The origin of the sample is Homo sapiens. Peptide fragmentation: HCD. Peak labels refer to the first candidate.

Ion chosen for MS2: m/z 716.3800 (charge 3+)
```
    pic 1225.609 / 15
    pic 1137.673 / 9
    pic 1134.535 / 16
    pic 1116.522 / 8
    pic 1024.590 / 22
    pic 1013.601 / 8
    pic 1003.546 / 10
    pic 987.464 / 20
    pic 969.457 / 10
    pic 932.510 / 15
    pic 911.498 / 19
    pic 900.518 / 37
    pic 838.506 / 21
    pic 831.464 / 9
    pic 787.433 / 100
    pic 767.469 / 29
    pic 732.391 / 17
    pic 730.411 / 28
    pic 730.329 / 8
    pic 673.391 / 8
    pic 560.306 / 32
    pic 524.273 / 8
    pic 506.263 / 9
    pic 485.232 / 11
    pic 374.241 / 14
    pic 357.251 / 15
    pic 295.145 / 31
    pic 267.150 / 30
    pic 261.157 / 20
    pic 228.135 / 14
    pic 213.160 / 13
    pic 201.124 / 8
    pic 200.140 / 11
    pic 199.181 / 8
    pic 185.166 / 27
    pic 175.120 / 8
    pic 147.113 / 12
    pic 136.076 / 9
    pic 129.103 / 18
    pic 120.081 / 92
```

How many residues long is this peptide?
Number of residues: 21.

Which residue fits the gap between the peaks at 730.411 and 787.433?
Measured gap 57.022 versus residue mass 57.021: a match to glycine (G).

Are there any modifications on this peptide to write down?
No, none to report.

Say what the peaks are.
m/z 787.433: y8
m/z 120.081: imm(F)
m/z 900.518: y9
m/z 560.306: y5
m/z 730.411: y7
m/z 185.166: a2
m/z 261.157: y2
m/z 987.464: b10
m/z 129.103: y1-18
m/z 1134.535: b11
m/z 374.241: y3
m/z 228.135: internal LN
m/z 213.160: b2
m/z 147.113: y1
m/z 200.140: internal LN-28
m/z 969.457: b10-18
m/z 730.329: b7
m/z 201.124: internal TV
m/z 1116.522: b11-18
m/z 673.391: y6
m/z 1013.601: y10

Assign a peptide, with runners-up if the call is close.
VIGDEDTVTGFLLGGIGELNK (99%)